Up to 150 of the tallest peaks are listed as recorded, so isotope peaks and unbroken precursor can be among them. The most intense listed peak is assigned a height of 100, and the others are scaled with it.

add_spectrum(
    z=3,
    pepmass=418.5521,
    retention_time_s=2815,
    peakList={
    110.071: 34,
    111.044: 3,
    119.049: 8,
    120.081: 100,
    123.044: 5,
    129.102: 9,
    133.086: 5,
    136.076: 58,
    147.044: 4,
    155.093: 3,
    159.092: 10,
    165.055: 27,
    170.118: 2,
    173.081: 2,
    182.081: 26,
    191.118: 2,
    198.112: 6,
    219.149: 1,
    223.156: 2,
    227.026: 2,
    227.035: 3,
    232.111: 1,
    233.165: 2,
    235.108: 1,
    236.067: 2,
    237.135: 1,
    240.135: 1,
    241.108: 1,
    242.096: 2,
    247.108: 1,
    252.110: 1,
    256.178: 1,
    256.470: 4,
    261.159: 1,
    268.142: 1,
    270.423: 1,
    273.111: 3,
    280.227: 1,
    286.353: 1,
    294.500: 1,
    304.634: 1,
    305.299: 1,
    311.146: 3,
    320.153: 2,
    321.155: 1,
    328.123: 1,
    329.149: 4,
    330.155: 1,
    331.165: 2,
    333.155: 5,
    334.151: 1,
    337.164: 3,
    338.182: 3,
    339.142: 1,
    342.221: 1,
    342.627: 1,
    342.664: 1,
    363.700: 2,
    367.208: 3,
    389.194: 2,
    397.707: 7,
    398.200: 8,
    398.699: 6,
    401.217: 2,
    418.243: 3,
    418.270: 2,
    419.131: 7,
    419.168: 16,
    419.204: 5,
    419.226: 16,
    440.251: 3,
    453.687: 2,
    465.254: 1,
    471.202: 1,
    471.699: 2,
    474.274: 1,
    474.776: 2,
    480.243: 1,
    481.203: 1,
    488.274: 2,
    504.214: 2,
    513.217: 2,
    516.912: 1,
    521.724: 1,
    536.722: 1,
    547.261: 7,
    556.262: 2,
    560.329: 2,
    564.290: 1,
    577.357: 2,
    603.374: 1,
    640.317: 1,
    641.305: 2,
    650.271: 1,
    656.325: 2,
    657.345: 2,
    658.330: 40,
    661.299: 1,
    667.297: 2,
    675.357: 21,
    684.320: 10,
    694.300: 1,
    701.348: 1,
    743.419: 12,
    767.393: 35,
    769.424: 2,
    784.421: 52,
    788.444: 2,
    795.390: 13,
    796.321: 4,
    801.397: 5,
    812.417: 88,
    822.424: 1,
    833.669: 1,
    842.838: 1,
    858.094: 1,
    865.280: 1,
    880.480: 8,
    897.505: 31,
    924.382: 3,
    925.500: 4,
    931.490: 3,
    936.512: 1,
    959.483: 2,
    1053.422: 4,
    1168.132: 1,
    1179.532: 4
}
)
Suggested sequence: KQRFDHIFY, 99%
Mods: none
Formula: C60H84N16O14
Calculated mass: 1252.6353 Da
Mass error: -0.7 ppm
Explained intensity: 61%
Bond coverage: 5 of 8
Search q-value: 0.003
Protein's organism: Homo sapiens
Order not fixed by the main ion series: K1-F4
Peak identities: 110.071 is immonium H | 120.081 is b2-H2O²⁺ | 136.076 is immonium Y | 182.081 is y1 | 233.165 is internal-IF-CO | 240.135 is b2-NH3 | 261.159 is internal-IF | 329.149 is y2 | 330.155 is y2 M+1 | 338.182 is b5²⁺ | 397.707 is b6-H2O²⁺ | 398.200 is b6-NH3²⁺ | 398.699 is b6-NH3²⁺ M+1 | 419.204 is internal-RFD | 547.261 is internal-QRFD | 556.262 is internal-RFDH | 560.329 is b4 | 657.345 is b5-H2O | 658.330 is b5-NH3 | 675.357 is b5 | 784.421 is a6 | 795.390 is b6-NH3 | 812.417 is b6 | 897.505 is a7 | 925.500 is b7

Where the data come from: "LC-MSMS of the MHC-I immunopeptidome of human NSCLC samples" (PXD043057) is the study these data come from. The sample was taken from Homo sapiens. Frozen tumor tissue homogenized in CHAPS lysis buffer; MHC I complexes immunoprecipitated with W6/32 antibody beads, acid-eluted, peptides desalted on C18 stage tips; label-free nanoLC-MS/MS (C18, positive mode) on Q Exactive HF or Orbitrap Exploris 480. Sample details: material: lung tumor tissue; clinical group: non-small cell lung carcinoma; extract: MHC class I immunoprecipitation (W6/32), eluted peptides. The peptides were analyzed without enzymatic digestion.